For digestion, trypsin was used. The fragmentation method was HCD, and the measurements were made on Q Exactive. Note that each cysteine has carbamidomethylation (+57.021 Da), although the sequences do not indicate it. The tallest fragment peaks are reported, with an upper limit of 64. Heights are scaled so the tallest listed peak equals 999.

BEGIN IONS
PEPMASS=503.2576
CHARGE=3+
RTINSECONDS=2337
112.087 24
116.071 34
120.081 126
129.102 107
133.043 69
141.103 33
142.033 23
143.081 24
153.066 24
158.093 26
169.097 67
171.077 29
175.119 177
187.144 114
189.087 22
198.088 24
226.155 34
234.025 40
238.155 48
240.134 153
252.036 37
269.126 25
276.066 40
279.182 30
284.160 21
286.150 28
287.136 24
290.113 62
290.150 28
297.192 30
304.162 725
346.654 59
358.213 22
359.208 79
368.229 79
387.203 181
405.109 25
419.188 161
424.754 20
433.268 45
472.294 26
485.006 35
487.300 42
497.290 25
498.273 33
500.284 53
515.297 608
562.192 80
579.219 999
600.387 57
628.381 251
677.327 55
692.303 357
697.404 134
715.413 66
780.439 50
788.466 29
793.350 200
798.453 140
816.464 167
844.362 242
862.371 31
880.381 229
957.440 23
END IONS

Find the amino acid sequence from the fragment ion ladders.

Neutral mass 1506.751 Da (precursor m/z 503.2576, 3+).

Beginning at water plus a proton (19.018), read the y ions from the C-terminus:
y1 175.119: +156.101 = R
y2 304.162: +129.043 = E
y3 419.188: +115.026 = D
y4 579.219: +160.031 = C(+57.02)
y5 692.303: +113.084 = L/I
y6 793.350: +101.047 = T
y7 880.381: +87.031 = S
Remaining mass between the last y ion and MH+: 627.38 = an unresolved gap

Starting from a proton (1.007), the b series reads from the N-terminus:
b2 226.155: +225.148 = maybe K + P; order not shown
b3 297.192: +71.037 = A
b4 368.229: +71.037 = A
b5 515.297: +147.068 = F
b6 628.381: +113.084 = L/I
b7 715.413: +87.032 = S
b8 816.464: +101.051 = T

What the steps support is <gap 225.148>AAFLSTLCDER; they leave the rest open. L stands for leucine or isoleucine, which have the same mass.

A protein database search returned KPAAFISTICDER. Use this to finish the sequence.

- KP: calculated 225.148, observed 225.148
Calculated mass 1506.750 Da; observed 1506.751 Da.

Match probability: 99%
Peak identities: 112.09 [imm R-NH3] | 120.08 [imm F] | 133.04 [imm C(cam)] | 141.10 [internal-PA-CO] | 143.08 [internal-AA] | 158.09 [y1-NH3] | 169.10 [internal-PA] | 171.08 [internal-ST-H2O] | 175.12 [y1] | 189.09 [internal-ST] | 226.16 [b2] | 240.13 [internal-PAA] | 276.07 [internal-CD] | 279.18 [b3-H2O] | 286.15 [y2-H2O] | 287.14 [y2-NH3] | 290.11 [y4++] | 290.15 [internal-AAF] | 297.19 [b3] | 304.16 [y2] | 346.65 [y5++] | 358.21 [b7++] | 368.23 [b4] | 387.20 [internal-PAAF] | 405.11 [internal-CDE] | 419.19 [y3] | 487.30 [a5] | 497.29 [b5-H2O] | 498.27 [b5-NH3] | 500.28 [internal-PAAFI] | 515.30 [b5] | 562.19 [y4-NH3] | 579.22 [y4] | 600.39 [a6] | 628.38 [b6] | 692.30 [y5] | 697.40 [b7-H2O] | 715.41 [b7] | 788.47 [a8] | 793.35 [y6] | 798.45 [b8-H2O] | 816.46 [b8] | 862.37 [y7-H2O] | 880.38 [y7]